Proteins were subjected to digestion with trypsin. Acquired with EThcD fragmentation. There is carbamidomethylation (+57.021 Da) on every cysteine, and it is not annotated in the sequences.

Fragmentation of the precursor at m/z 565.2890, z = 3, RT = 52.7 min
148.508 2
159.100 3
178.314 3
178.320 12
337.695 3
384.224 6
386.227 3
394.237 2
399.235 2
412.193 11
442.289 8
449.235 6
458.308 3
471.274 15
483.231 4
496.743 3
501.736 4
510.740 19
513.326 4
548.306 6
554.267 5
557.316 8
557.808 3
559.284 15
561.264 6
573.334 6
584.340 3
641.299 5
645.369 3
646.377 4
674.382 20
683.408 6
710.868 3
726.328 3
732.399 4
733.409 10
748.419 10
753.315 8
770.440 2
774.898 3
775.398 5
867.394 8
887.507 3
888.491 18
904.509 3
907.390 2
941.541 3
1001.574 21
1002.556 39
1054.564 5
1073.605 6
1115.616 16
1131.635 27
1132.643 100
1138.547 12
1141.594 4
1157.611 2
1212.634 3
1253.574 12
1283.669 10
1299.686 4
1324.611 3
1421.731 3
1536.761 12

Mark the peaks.
458.308 (y4) | 573.334 (y5 +D) | 674.382 (y6 +T) | 337.695 (y6++) | 394.237 (y7++ +I) | 941.541 (y9 +PG) | 471.274 (y9++) | 1157.611 (y11 +SE) | 1299.686 (y13 +AA) | 159.100 (z1 +R) | 442.289 (z4 +ALV) | 557.316 (z5 +D) | 386.227 (z7++ +IT) | 1054.564 (z10 +EPG) | 1141.594 (z11 +S) | 1212.634 (z12 +A) | 1283.669 (z13 +A) | 710.868 (z14++ +H) | 774.898 (z16++ +AG) | 753.315 (b8) | 907.390 (b10 +PG) | 510.740 (b11++ +I) | 561.264 (b12++ +T) | 412.193 (c4) | 483.231 (c5 +A) | 554.267 (c6 +A) | 641.299 (c7 +S) | 867.394 (c9 +EP) | 1138.547 (c12 +GIT) | 1253.574 (c13 +D) | 1324.611 (c14 +A) | 1536.761 (c16 +LV) | 770.440 (y7-NH3) | 1421.731 (z14+H) | 501.736 (b11-H2O++) | 559.284 (p-H2O+++) | 775.398 (z16++ iso1)

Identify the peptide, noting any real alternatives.
EAGHAASEPGITDALVR (99%)